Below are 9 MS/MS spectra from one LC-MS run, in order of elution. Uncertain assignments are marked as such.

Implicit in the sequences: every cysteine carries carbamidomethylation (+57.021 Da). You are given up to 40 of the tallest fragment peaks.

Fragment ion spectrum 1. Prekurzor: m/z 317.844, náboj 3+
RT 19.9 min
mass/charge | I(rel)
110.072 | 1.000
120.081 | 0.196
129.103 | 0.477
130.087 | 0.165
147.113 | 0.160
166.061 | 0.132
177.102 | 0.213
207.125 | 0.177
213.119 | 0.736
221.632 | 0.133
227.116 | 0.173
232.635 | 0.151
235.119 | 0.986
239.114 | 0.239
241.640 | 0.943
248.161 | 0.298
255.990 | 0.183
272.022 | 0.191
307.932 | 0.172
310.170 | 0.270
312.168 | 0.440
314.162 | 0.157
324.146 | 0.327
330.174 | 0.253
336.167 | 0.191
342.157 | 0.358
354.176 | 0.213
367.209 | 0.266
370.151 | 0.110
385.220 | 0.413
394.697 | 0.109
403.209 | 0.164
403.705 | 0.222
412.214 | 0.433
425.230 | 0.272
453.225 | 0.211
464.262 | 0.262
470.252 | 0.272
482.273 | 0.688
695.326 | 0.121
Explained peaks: 147.113 -> y1; 248.161 -> y2; 385.220 -> y3; 482.273 -> y4; 241.640 -> y4^2+; 310.170 -> y5^2+; 412.214 -> y7^2+; 470.252 -> b4; 403.209 -> b7^2+; 129.103 -> y1-H2O; 130.087 -> y1-NH3; 367.209 -> y3-H2O; 464.262 -> y4-H2O; 232.635 -> y4-H2O^2+; 403.705 -> y7-NH3^2+; 453.225 -> b4-NH3; 227.116 -> b4-NH3^2+; 394.697 -> b7-NH3^2+; 312.168 -> precursor-NH3^3+; 207.125 -> internal HP-CO; 235.119 -> internal HP; 239.114 -> internal HT; 336.167 -> internal PHT; 342.157 -> internal GFH; 110.072 -> imm H; 120.081 -> imm F
Candidate: KGFHPHTK [near certain]
Matched intensity: 74%; Protein match: AMSH-like protease (STAMBPL1, Q96FJ0)

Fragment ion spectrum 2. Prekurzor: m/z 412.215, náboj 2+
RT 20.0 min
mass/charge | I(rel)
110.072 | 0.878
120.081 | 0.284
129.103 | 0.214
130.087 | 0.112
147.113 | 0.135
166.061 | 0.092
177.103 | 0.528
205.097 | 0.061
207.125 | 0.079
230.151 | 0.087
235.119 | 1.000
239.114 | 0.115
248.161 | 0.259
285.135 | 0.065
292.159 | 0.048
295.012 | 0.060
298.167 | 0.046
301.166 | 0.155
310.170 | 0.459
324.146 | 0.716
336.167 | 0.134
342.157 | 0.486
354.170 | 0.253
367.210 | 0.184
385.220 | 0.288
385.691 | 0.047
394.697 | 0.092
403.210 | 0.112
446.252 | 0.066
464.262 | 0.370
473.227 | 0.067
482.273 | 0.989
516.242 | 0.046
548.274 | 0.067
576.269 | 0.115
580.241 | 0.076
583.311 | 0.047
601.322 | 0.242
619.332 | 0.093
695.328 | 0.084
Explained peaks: 147.113 -> y1; 248.161 -> y2; 385.220 -> y3; 482.273 -> y4; 619.332 -> y5; 310.170 -> y5^2+; 205.097 -> b2; 342.157 -> b3; 576.269 -> b5; 129.103 -> y1-H2O; 130.087 -> y1-NH3; 230.151 -> y2-H2O; 367.210 -> y3-H2O; 464.262 -> y4-H2O; 601.322 -> y5-H2O; 301.166 -> y5-H2O^2+; 324.146 -> b3-H2O; 177.103 -> a2; 548.274 -> a5; 403.210 -> precursor-H2O^2+; 207.125 -> internal HP-CO; 235.119 -> internal HP; 239.114 -> internal HT; 285.135 -> internal FH; 336.167 -> internal PHT; 473.227 -> internal HPHT; 110.072 -> imm H; 120.081 -> imm F
Candidate: GFHPHTK [near certain]
Matched intensity: 90%; Protein match: AMSH-like protease (STAMBPL1, Q96FJ0)

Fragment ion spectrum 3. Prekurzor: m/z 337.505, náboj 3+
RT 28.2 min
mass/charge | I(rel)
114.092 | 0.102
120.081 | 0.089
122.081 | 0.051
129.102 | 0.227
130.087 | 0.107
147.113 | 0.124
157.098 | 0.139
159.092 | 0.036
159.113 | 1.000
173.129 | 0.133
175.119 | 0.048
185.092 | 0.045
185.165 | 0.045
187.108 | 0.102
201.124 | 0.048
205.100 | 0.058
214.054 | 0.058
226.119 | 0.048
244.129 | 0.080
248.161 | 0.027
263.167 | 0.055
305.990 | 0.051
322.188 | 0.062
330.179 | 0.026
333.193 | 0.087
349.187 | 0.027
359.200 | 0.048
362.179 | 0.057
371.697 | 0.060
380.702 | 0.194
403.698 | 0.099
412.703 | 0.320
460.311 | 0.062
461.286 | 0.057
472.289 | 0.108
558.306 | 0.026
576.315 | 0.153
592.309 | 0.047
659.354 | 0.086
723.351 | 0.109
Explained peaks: 147.113 -> y1; 333.193 -> y2; 461.286 -> y3; 576.315 -> y4; 723.351 -> y5; 362.179 -> y5^2+; 412.703 -> y6^2+; 187.108 -> b2; 129.102 -> y1-H2O; 130.087 -> y1-NH3; 558.306 -> y4-H2O; 659.354 -> y5-CH4SO; 330.179 -> y5-CH4SO^2+; 380.702 -> y6-CH4SO^2+; 403.698 -> y6-H2O^2+; 159.113 -> a2; 173.129 -> internal VT-CO; 201.124 -> internal VT; 244.129 -> internal DK; 159.092 -> imm W
Candidate: SVTM(ox)DKWK [near certain]
Matched intensity: 71%; Protein match: ADP-ribosylation factor GTPase-activating protein 1 (ARFGAP1, Q8N6T3)

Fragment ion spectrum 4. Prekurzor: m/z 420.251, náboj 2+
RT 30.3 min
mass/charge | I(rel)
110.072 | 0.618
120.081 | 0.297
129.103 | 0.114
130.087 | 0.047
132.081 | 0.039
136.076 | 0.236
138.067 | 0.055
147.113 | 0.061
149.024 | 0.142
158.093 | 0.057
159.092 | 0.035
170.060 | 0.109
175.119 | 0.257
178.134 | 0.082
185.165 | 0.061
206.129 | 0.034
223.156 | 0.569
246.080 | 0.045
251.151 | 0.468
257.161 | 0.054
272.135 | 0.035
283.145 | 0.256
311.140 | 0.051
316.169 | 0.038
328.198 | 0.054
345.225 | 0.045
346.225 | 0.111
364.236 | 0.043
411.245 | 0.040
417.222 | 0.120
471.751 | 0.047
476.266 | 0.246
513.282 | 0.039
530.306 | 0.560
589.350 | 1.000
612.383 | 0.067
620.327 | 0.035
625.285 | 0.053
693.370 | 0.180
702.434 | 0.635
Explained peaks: 175.119 -> y1; 345.225 -> y3; 476.266 -> y4; 589.350 -> y5; 702.434 -> y6; 251.151 -> b2; 364.236 -> b3; 158.093 -> y1-NH3; 257.161 -> y2-NH3; 328.198 -> y3-NH3; 346.225 -> b3-H2O; 223.156 -> a2; 411.245 -> precursor-H2O^2+; 316.169 -> internal IMA; 110.072 -> imm H
Candidate: HLIMAVR [near certain]
Matched intensity: 60%; Protein match: Clathrin heavy chain 2 (CLTCL1, P53675)

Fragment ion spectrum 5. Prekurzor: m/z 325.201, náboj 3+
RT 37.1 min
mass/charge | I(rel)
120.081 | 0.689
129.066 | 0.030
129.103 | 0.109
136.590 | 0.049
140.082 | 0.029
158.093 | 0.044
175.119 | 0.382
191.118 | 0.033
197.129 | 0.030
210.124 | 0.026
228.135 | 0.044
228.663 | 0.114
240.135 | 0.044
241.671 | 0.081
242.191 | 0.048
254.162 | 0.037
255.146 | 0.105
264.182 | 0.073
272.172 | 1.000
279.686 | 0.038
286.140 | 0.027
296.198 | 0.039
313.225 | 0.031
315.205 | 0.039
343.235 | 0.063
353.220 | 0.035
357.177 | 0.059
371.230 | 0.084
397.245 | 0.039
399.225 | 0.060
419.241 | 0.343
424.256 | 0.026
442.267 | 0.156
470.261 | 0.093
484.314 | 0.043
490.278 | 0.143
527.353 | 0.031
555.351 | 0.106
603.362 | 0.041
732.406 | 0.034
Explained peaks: 175.119 -> y1; 272.172 -> y2; 136.590 -> y2^2+; 419.241 -> y3; 210.124 -> y3^2+; 490.278 -> y4; 603.362 -> y5; 732.406 -> y6; 371.230 -> b3; 484.314 -> b4; 555.351 -> b5; 158.093 -> y1-NH3; 254.162 -> y2-H2O; 255.146 -> y2-NH3; 353.220 -> b3-H2O; 343.235 -> a3; 527.353 -> a5; 442.267 -> internal KEIA; 120.081 -> imm F
Candidate: LKEIAFPR [near certain]
Matched intensity: 76%; Protein match: AMSH-like protease (STAMBPL1, Q96FJ0)

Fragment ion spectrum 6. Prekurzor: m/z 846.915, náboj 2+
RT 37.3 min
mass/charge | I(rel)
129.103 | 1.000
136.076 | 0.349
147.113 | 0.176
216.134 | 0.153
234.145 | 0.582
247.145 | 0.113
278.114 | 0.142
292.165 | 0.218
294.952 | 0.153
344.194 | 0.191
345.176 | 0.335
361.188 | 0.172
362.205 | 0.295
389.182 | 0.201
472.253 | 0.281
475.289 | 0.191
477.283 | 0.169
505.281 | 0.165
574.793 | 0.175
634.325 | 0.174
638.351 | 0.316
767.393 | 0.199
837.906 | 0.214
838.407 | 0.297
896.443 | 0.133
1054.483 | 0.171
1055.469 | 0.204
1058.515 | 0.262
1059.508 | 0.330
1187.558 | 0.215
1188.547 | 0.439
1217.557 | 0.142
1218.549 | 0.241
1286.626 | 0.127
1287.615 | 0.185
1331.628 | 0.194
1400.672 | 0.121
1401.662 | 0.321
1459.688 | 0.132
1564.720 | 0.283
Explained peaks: 147.113 -> y1; 234.145 -> y2; 362.205 -> y3; 475.289 -> y4; 638.351 -> y5; 767.393 -> y6; 896.443 -> y7; 1059.508 -> y8; 1188.547 -> y9; 1287.615 -> y10; 1401.662 -> y11; 1564.720 -> y12; 292.165 -> b2; 505.281 -> b4; 634.325 -> b5; 1055.469 -> b8; 1218.549 -> b9; 1331.628 -> b10; 1459.688 -> b11; 129.103 -> y1-H2O; 216.134 -> y2-H2O; 344.194 -> y3-H2O; 345.176 -> y3-NH3; 389.182 -> b3-NH3; 477.283 -> a4; 837.906 -> precursor-H2O^2+; 838.407 -> precursor-NH3^2+; 278.114 -> internal YN; 136.076 -> imm Y
Candidate: KYNVEYQ(deam)EYLQSK [near certain]
Matched intensity: 80%; Protein match: AMSH-like protease (STAMBPL1, Q96FJ0)

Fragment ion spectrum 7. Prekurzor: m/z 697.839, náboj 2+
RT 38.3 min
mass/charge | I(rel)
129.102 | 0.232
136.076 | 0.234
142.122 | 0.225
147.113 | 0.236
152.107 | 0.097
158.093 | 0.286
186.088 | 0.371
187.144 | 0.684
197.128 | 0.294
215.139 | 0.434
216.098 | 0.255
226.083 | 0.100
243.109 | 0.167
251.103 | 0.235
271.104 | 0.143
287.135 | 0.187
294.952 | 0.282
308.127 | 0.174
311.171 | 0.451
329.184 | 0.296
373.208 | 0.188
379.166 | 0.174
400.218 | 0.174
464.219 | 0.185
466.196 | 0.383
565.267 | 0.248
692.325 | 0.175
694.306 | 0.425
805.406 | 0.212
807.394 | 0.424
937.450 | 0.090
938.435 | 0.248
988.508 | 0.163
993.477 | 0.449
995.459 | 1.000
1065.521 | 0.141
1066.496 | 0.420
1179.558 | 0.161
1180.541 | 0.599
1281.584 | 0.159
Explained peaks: 147.113 -> y1; 937.450 -> y8; 1065.521 -> y10; 1180.541 -> y11; 1281.584 -> y12; 215.139 -> b2; 129.102 -> y1-H2O; 197.128 -> b2-H2O; 187.144 -> a2
Candidate: LTN(deam)AGMLEVSACK [likely]; or LTNAGMLEVSACK selected as M+1 [long shot]
Protein match: AMSH-like protease (STAMBPL1, Q96FJ0)

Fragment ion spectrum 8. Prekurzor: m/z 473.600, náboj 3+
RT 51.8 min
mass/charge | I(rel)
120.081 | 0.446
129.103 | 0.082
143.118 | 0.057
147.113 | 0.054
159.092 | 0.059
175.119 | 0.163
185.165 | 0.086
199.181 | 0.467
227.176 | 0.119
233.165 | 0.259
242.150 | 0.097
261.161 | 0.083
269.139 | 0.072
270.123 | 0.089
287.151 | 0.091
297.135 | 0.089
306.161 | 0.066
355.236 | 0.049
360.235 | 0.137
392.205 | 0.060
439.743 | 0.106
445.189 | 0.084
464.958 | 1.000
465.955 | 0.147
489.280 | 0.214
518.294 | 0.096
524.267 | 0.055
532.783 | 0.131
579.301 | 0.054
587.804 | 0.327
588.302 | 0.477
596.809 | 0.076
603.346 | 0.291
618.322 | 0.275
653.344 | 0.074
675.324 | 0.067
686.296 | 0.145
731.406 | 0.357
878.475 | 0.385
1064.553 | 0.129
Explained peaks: 175.119 -> y1; 360.235 -> y3; 489.280 -> y4; 618.322 -> y5; 731.406 -> y6; 878.475 -> y7; 439.743 -> y7^2+; 1064.553 -> y8; 532.783 -> y8^2+; 596.809 -> y9^2+; 227.176 -> b2; 355.236 -> b3; 524.267 -> y8-NH3^2+; 587.804 -> y9-H2O^2+; 588.302 -> y9-NH3^2+; 199.181 -> a2; 233.165 -> internal FL-CO; 242.150 -> internal LQ; 261.161 -> internal FL; 120.081 -> imm F; 159.092 -> imm W
Candidate: LLQWFLEEGKR [near certain]
Matched intensity: 62%; Protein match: Clathrin heavy chain 2 (CLTCL1, P53675)

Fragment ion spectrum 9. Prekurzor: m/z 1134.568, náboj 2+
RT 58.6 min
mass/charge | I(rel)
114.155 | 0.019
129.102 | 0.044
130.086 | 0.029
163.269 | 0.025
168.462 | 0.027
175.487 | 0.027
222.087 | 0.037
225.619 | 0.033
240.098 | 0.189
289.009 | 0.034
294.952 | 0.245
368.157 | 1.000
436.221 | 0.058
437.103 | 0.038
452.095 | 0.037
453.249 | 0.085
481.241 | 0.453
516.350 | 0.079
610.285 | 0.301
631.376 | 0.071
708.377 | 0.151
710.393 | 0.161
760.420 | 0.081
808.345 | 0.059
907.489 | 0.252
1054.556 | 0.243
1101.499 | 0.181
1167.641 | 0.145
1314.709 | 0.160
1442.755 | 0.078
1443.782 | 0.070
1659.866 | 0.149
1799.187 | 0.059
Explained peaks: 516.350 -> y4; 631.376 -> y5; 760.420 -> y6; 907.489 -> y7; 1054.556 -> y8; 1167.641 -> y9; 1314.709 -> y10; 240.098 -> b2; 368.157 -> b3; 481.241 -> b4; 610.285 -> b5; 129.102 -> y1-H2O; 130.086 -> y1-NH3; 222.087 -> b2-H2O; 808.345 -> b7-H2O; 453.249 -> a4
Candidate: (pyro)-QQQLESEQFLFFEDQLKK [near certain]
Matched intensity: 70%; Protein match: AMSH-like protease (STAMBPL1, Q96FJ0)

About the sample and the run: The analysed material came from Homo sapiens. The digesting enzyme was trypsin. MS2 fragmentation method: HCD.